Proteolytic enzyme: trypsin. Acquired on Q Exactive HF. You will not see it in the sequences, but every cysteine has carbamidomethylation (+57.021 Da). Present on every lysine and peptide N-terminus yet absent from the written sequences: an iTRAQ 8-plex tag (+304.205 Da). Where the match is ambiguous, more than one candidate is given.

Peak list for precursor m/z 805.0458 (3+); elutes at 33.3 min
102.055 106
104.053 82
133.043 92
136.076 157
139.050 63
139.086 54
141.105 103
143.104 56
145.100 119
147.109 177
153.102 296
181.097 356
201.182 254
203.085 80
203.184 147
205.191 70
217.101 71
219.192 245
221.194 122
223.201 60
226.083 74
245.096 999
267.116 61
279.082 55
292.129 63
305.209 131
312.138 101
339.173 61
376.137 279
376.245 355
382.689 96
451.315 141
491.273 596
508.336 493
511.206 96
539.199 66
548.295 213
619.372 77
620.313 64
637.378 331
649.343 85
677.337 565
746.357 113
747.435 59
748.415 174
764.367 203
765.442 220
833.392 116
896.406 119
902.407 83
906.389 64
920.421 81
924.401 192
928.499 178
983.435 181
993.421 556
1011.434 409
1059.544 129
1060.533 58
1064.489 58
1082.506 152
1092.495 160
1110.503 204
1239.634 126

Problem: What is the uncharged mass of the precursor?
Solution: Neutral mass: 2412.116 Da; formula: (m/z − 1.00728) × 3.

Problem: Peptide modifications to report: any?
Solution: Yes, it bears oxidation on M10.

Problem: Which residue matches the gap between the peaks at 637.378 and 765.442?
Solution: Delta = 128.064; match: glutamine (Q) (residue mass 128.059).

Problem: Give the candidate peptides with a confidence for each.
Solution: ADGESCSVPM[+15.9949]MYQEGK
Certainty: 95%

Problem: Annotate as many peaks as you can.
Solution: y1 (451.315), y2 (508.336), y3 (637.378), y4 (765.442), y5 (928.499), y6 (1059.544), b1 (376.245), b2 (491.273), b3 (548.295), b4 (677.337), b5 (764.367), b6 (924.401), b7 (1011.434), b8 (1110.503), y3-H2O (619.372), y4-H2O (747.435), y4-NH3 (748.415), y8-CH4SO (1239.634), b5-H2O (746.357), b6-H2O (906.389), b7-H2O (993.421), b8-H2O (1092.495), a4 (649.343), a6 (896.406), a7 (983.435), a8 (1082.506), internal-PM[+15.9949]-CO (217.101), internal-PM[+15.9949] (245.096), internal-M[+15.9949]M (279.082), internal-YQ (292.129), internal-PM[+15.9949]M (376.137), internal-PM[+15.9949]MY (539.199), immonium E (102.055), immonium M (104.053), immonium C(cam) (133.043), immonium Y (136.076), intact tag (305.209)

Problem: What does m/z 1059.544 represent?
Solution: Peak at m/z 1059.544, assigned y6: the last 6 residues (MYQEGK), charge 1+.

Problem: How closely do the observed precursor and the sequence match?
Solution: Against the calculated m/z of 805.0480, the error is -2.7 ppm.

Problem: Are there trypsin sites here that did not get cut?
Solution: No, none.

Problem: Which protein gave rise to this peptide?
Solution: Antithrombin-III (SERPINC1, A0A452E4U5), residues 275 to 290.